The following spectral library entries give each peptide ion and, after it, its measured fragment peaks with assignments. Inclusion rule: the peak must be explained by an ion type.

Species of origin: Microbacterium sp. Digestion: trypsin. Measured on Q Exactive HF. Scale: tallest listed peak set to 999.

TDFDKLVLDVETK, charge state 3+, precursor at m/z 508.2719
mz: 916.532; intensity: 238; id: y8
mz: 803.449; intensity: 528; id: y7
mz: 720.351; intensity: 184; id: b6
mz: 704.384; intensity: 619; id: y6
mz: 702.346; intensity: 196; id: b6-18
mz: 591.299; intensity: 544; id: y5
mz: 476.270; intensity: 455; id: y4
mz: 248.161; intensity: 805; id: y2
mz: 244.128; intensity: 135; id: internal DK
mz: 229.118; intensity: 137; id: internal LD
mz: 217.081; intensity: 486; id: b2
mz: 189.086; intensity: 579; id: a2
mz: 147.113; intensity: 130; id: y1
mz: 129.102; intensity: 999; id: y1-18
mz: 120.081; intensity: 470; id: immonium F
How sure: 99%